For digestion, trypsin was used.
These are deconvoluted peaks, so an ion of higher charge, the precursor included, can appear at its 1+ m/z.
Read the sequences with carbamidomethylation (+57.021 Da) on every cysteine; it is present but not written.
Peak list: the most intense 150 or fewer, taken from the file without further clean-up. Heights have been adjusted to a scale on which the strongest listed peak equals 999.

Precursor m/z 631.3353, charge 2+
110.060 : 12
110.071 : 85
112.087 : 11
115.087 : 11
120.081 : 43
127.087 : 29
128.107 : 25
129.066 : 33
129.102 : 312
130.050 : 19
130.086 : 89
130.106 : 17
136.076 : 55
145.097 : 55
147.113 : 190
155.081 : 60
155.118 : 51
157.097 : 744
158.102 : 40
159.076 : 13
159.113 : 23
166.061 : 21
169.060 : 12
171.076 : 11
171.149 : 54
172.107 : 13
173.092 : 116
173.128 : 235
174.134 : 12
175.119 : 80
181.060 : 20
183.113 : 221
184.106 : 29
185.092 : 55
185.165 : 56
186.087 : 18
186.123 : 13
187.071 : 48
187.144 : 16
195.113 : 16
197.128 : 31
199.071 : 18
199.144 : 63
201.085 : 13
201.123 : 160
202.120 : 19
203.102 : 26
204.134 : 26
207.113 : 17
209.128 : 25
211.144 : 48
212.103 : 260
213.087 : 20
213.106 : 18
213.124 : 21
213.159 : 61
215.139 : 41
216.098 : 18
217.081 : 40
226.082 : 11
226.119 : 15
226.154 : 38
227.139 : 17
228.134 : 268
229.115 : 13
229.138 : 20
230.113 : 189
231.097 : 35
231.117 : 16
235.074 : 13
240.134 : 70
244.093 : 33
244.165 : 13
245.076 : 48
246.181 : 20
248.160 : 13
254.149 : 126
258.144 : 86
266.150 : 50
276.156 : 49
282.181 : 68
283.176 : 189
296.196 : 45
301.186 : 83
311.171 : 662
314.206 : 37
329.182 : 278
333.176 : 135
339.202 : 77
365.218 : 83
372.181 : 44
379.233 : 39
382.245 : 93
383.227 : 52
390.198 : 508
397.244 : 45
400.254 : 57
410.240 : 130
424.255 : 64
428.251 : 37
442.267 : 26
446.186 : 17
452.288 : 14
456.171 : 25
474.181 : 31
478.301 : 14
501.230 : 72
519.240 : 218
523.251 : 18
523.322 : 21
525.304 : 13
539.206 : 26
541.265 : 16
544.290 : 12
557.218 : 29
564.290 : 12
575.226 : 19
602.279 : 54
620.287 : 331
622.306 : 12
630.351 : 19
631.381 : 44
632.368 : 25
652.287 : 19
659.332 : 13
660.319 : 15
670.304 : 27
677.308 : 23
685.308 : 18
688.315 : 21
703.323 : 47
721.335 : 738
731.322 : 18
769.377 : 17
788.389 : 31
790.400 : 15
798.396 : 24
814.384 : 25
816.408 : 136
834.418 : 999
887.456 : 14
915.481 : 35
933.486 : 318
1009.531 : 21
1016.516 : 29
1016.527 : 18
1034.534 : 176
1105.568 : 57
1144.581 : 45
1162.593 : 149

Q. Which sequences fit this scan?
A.
#1 VGATVLTTEGGEK, probability 99%

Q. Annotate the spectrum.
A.
mz,ion
129.066,int. GA
129.102,a2
130.086,y1-NH3
130.106,a2 isotope
145.097,int. AT-CO
147.113,y1
155.081,int. AT-H2O
157.097,b2
158.102,b2 isotope
159.076,int. EG-CO
169.060,int. EG-H2O
173.092,int. AT
173.128,int. TV-CO
183.113,int. TV-H2O
185.092,int. TT-H2O
185.165,int. VL-CO
187.071,int. EG
187.144,int. LT-CO
197.128,int. LT-H2O
201.123,int. TV
203.102,int. TT
212.103,int. GAT-H2O
213.087,int. TE-H2O
213.106,int. GAT-H2O isotope
213.159,int. VL
215.139,int. LT
226.082,int. EGG-H2O
228.134,b3
229.138,b3 isotope
230.113,int. GAT
231.097,int. TE
231.117,int. GAT isotope
244.093,int. EGG
258.144,y2-H2O
276.156,y2
296.196,int. TVL-H2O
301.186,a4
311.171,b4-H2O
314.206,int. TVL
329.182,b4
333.176,y3
390.198,y4
400.254,a5
410.240,b5-H2O
428.251,b5
501.230,y5-H2O
519.240,y5
523.322,b6-H2O
544.290,y11-H2O^2
602.279,y6-H2O
620.287,y6
703.323,y7-H2O
721.335,y7
816.408,y8-H2O
834.418,y8
915.481,y9-H2O
933.486,y9
1016.516,y10-H2O
1034.534,y10
1105.568,y11
1144.581,y12-H2O
1162.593,y12

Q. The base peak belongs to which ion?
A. m/z 834.418 is identified as y8, representing the last 8 residues (LTTEGGEK), charge 1+.

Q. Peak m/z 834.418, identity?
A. Peak m/z 834.418 -> y8: the last 8 residues (LTTEGGEK), charge 1+.

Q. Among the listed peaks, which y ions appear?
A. y1, y2, y3, y4, y5, y6, y7, y8, y9, y10, y11 and y12.